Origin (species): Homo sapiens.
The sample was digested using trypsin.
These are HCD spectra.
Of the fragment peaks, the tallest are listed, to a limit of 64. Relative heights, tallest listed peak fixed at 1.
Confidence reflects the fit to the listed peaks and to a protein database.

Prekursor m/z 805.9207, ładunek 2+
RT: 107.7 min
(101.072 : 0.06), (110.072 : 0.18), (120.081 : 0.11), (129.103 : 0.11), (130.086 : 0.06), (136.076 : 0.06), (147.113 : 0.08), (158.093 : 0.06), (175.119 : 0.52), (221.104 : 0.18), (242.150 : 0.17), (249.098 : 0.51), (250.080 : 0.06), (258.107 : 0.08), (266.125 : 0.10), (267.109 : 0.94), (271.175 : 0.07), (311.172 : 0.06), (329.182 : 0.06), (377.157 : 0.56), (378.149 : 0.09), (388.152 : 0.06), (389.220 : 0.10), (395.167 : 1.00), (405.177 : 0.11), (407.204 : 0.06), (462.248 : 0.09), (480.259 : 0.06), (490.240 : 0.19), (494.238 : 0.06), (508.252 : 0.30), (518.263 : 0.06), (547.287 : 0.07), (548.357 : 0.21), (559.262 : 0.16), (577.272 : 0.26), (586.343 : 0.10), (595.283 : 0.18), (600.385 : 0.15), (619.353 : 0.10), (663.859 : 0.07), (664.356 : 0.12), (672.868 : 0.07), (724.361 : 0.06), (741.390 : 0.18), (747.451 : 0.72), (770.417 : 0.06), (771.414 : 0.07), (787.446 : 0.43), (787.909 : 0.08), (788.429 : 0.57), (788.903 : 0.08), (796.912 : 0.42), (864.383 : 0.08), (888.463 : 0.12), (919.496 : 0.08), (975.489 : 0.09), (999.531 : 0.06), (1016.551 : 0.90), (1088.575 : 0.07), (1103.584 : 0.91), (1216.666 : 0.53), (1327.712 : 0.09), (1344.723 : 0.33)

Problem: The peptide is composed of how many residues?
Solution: Peptide length = 14 residues.

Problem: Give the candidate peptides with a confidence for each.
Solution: EHQISPGDFPSLRK
Match probability: 99%
Competing matches: nothing close

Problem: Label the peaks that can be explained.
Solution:
101.072: imm(Q)
110.072: imm(H)
120.081: imm(F)
129.103: y1-H2O
130.086: y1-NH3
147.113: y1
242.150: int QI
249.098: b2-H2O
266.125: int HQ
267.109: b2
311.172: int QIS-H2O
329.182: int QIS
377.157: b3-H2O
395.167: b3
480.259: a4
490.240: b4-H2O
508.252: b4
577.272: b5-H2O
595.283: b5
600.385: y5
663.859: y12-H2O(2+)
664.356: y12-NH3(2+)
672.868: y12(2+)
741.390: y13(2+)
747.451: y6
796.912: precursor-H2O(2+)
864.383: b8
919.496: y8
999.531: y9-NH3
1016.551: y9
1103.584: y10
1216.666: y11
1344.723: y12

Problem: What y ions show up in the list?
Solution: y1, y5, y6, y8, y9, y10, y11, y12 and y13.